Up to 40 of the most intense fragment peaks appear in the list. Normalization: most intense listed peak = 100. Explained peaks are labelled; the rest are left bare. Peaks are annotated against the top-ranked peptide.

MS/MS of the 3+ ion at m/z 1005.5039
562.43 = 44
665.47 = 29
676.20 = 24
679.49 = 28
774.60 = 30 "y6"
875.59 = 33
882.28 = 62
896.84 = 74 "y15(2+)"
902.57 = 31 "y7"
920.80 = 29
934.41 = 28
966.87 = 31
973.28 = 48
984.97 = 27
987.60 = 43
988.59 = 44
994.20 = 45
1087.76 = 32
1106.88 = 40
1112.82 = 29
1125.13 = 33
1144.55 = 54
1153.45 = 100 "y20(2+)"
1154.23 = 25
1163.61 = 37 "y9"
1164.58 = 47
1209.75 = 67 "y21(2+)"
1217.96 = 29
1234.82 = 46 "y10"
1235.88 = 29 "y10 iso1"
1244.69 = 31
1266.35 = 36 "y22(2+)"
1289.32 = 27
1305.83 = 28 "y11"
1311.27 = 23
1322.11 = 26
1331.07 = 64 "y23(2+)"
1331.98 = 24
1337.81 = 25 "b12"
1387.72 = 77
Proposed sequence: QLIELIDDALVNKDEAAFNQYTAEYK [0.90]
Elemental formula: C135H208N32O46; Calculated monoisotopic mass: 3013.4920 Da; Precursor error: -0.7 ppm; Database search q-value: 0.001; Source protein: Uncharacterized protein (NWMN_0896, A0A0H3K7W5); Location: 39-64; Taxon: Staphylococcus aureus; Precursor neutral mass: 3013.490 Da; Order taken from the database: Q1-I3, D7-V11, K13-E15, F18-N19, Y21-K26

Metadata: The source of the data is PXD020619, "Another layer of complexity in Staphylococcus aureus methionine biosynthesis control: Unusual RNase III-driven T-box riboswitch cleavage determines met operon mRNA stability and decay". The analysed material came from Staphylococcus aureus subsp. aureus str. Newman. Sample conditions: strain: Newman; material: cells; medium: chemically defined medium without methionine; treatment: methionine addition after methionine deprivation; dose: 10 mM methionine. Proteolysis: trypsin. Fragment masses are of low resolution, good to about 0.5 m/z.